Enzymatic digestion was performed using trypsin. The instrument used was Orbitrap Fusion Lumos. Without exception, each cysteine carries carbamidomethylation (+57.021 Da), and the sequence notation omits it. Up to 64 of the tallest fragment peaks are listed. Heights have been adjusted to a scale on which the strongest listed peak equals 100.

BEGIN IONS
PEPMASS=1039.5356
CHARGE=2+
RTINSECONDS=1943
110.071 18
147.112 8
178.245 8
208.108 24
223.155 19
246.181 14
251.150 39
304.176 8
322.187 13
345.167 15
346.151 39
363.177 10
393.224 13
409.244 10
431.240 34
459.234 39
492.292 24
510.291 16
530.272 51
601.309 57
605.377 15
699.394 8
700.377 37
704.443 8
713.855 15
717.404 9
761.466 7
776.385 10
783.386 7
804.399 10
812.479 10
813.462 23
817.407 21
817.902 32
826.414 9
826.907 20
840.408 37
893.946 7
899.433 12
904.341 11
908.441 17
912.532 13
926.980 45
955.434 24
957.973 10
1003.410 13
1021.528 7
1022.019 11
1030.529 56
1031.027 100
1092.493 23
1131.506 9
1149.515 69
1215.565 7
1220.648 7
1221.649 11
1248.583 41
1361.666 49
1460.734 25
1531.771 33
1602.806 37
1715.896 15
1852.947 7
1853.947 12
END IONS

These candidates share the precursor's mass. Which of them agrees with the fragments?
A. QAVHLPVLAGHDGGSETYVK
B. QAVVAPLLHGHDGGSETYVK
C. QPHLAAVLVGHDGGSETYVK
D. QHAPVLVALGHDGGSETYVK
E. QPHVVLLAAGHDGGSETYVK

QPHLAAVLVGHDGGSETYVK, option C. Matched b and y fragment ions: 9 for A, 9 for B, 19 for C, 9 for D and 13 for E.

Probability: 0.99
Ions assigned: imm. H (110.07); y1 (147.11); b2-H2O (208.11); internal HL-CO (223.16); y2 (246.18); internal HL (251.15); internal HLA (322.19); b3-H2O (345.17); b3-NH3 (346.15); b3 (363.18); internal HLAA (393.22); y3 (409.24); b4-NH3 (459.23); y4 (510.29); b5-NH3 (530.27); b6-NH3 (601.31); b7-H2O (699.39); b7-NH3 (700.38); b7 (717.40); b16-NH3^2 (776.39); y7 (783.39); b8-H2O (812.48); b8-NH3 (813.46); b17-H2O^2 (826.41); b17-NH3^2 (826.91); y8 (840.41); b18-NH3^2 (908.44); b9-NH3 (912.53); y18^2 (926.98); y9 (955.43); b19-NH3^2 (957.97); precursor-H2O^2 (1030.53); precursor-NH3^2 (1031.03); y10 (1092.49); y11-H2O (1131.51); y11 (1149.52); b12-H2O (1220.65); y12 (1248.58); y13 (1361.67); y14 (1460.73); y15 (1531.77); y16 (1602.81); y17 (1715.90); y18 (1852.95); y18 13C (1853.95)